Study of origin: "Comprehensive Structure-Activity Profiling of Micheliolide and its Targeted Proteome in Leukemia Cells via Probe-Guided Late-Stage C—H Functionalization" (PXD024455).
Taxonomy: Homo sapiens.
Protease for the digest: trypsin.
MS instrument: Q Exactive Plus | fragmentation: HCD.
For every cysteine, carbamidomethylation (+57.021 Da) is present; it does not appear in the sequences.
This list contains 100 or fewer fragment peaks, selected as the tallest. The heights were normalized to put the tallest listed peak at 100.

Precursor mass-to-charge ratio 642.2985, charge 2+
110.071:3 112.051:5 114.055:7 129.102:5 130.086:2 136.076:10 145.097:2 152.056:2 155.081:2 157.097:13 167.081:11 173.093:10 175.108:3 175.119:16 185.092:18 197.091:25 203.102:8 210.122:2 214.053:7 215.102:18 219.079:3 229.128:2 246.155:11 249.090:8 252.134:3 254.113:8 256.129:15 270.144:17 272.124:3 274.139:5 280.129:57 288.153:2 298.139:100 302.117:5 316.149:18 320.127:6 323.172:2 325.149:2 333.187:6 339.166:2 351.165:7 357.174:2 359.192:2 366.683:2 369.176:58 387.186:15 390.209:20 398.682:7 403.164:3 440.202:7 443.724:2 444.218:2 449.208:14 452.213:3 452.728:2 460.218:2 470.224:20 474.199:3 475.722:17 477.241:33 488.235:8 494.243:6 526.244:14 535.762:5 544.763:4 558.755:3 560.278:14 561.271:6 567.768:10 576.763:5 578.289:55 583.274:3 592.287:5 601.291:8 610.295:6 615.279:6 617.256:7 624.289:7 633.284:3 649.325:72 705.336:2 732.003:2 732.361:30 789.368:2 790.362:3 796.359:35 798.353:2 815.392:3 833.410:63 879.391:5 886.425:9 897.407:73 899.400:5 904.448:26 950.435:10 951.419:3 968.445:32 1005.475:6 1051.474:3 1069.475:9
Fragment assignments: 114.055: b1, 145.097: int. TA-28, 155.081: int. TA-18, 173.093: int. TA, 175.108: int. TT-28, 175.119: y1, 185.092: int. TT-18, 197.091: b2-18, 203.102: int. TT, 215.102: b2, 219.079: int. M[Oxidation]A, 229.128: y2-17, 246.155: y2, 249.090: int. TM[Oxidation], 256.129: int. TTA-18, 274.139: int. TTA, 288.153: a3, 298.139: b3-18, 302.117: int. ATM[Oxidation]-18, 316.149: b3, 320.127: int. ATM[Oxidation], 333.187: y3, 359.192: a4, 366.683: y8-64(2+), 369.176: b4-18, 387.186: b4, 390.209: y4, 398.682: y8(2+), 440.202: y9-18(2+), 449.208: y9(2+), 460.218: y5-17, 470.224: b5-18, 475.722: y10-18(2+), 477.241: y5, 488.235: b5, 526.244: y11-18(2+), 560.278: y6-18, 576.763: y12-18(2+), 578.289: y6, 610.295: precursor-64(2+), 617.256: b6-18, 649.325: y7, 732.361: y8-64, 796.359: y8, 833.410: y9-64, 879.391: y9-18, 897.407: y9, 904.448: y10-64, 950.435: y10-18, 968.445: y10, 1051.474: y11-18
Top hit: [Acetyl]-ATTATM[Oxidation]ATSGSAR
Chance of being right: 0.99
Formula: C49H86N16O22S; Monoisotopic mass: 1282.5823 Da; Bond coverage: 12 of 12; Protein match: Eukaryotic initiation factor 4A-III (EIF4A3, P38919); Residues the ladder does not order: none